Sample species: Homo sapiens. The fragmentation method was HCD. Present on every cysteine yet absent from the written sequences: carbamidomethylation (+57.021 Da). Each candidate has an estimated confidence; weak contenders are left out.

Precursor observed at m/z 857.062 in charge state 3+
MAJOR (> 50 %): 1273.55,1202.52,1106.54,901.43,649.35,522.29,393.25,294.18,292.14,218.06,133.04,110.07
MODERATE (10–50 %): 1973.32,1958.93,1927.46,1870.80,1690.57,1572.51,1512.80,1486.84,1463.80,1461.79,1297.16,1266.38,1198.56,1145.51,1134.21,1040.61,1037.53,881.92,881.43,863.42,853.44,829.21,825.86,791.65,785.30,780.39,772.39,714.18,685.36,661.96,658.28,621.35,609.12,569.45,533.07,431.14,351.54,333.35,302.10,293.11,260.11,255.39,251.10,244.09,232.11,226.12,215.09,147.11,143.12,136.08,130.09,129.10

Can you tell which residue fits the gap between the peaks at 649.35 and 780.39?
Difference 131.04, in line with methionine (M) (residue mass 131.04).

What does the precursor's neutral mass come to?
The calculation (m/z − 1.00728) × 3 returns 2568.164 Da.

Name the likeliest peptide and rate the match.
PGHPFIMTVGCVAGDEESYEVFK
Estimated probability: 99%
Other contenders: none in contention

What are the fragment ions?
y(1) at 147.11; y(2) at 294.18; y(3) at 393.25; y(4) at 522.29; y(5) at 685.36; y(6) at 772.39; y(7) at 901.43; y(9) at 1145.51; y(10) at 1202.52; y(11) at 1273.55; b(3) at 292.14; b(6) at 649.35; b(7) at 780.39; b(8) at 881.43; b(10) at 1037.53; y(1)-H2O at 129.10; y(1)-NH3 at 130.09; b(8)-H2O at 863.42; a(6) at 621.35; a(8) at 853.44; int GC at 218.06; int CV-CO at 232.11; int AGD at 244.09; int SY at 251.10; int CV at 260.11; int YE at 293.11; int GDE at 302.10; int GDEE at 431.14; imm(H) at 110.07; imm(C(cam)) at 133.04; imm(Y) at 136.08

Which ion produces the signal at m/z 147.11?
The peak at m/z 147.11 is the ion y(1), which here means the last residue (K), charge 1+.

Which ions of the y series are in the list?
y1, y2, y3, y4, y5, y6, y7, y9, y10 and y11.

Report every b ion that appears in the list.
b3, b6, b7, b8 and b10.